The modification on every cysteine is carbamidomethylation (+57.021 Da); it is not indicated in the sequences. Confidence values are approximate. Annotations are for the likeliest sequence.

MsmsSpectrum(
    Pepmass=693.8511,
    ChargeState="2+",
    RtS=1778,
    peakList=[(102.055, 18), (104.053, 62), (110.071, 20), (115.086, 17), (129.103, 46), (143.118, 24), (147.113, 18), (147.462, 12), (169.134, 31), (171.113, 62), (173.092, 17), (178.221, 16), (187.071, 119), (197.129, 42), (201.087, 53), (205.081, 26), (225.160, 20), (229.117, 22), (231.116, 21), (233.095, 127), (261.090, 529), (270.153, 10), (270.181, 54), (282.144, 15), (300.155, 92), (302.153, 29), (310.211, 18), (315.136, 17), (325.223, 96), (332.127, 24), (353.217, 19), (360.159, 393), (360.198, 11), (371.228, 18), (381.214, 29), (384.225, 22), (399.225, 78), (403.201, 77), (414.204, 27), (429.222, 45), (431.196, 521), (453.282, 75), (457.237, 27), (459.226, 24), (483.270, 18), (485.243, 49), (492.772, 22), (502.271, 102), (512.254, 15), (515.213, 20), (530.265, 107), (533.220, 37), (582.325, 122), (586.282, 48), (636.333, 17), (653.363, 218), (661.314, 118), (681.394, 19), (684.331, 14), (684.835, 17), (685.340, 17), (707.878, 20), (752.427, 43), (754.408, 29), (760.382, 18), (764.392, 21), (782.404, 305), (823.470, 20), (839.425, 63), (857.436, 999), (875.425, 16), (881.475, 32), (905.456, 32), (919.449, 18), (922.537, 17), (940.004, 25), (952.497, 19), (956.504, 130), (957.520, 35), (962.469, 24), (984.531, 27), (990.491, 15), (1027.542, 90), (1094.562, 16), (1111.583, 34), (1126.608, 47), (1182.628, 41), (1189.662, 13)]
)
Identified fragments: 205.081 -> y2, 533.220 -> y5, 661.314 -> y6, 760.382 -> y7, 857.436 -> y8, 429.222 -> y8^2+, 956.504 -> y9, 1027.542 -> y10, 1126.608 -> y11, 261.090 -> b2, 360.159 -> b3, 431.196 -> b4, 530.265 -> b5, 1111.583 -> b10, 1182.628 -> b11, 187.071 -> y2-H2O, 515.213 -> y5-H2O, 839.425 -> y8-H2O, 512.254 -> b5-H2O, 1094.562 -> b10-NH3, 233.095 -> a2, 403.201 -> a4, 502.271 -> a5, 685.340 -> parent-NH3^2+, 143.118 -> int(VA-CO), 169.134 -> int(VP-CO), 171.113 -> int(VA), 173.092 -> int(EA-CO), 197.129 -> int(VP), 201.087 -> int(EA), 229.117 -> int(EV), 270.181 -> int(VAV), 282.144 -> int(EVA-H2O), 300.155 -> int(EVA), 325.223 -> int(PVK), 399.225 -> int(EVAV), 453.282 -> int(PVKQ), 457.237 -> int(KQEA), 582.325 -> int(PVKQE), 653.363 -> int(PVKQEA), 102.055 -> imm(E), 104.053 -> imm(M), 957.520 -> y9 isotope
First choice: MEVAVPVKQEAEG
Reliability: almost certain, 99%
Calculated monoisotopic mass: 1385.6861 Da
Error: +1.1 ppm
Bond coverage: 9 of 12
Precursor neutral mass: 1385.688 Da

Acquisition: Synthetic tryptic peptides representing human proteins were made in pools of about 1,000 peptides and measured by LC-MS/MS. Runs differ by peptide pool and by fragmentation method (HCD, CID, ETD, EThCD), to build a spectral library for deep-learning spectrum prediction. Fragmentation: HCD; instrument: Orbitrap Fusion ETD. Material: synthetic peptides.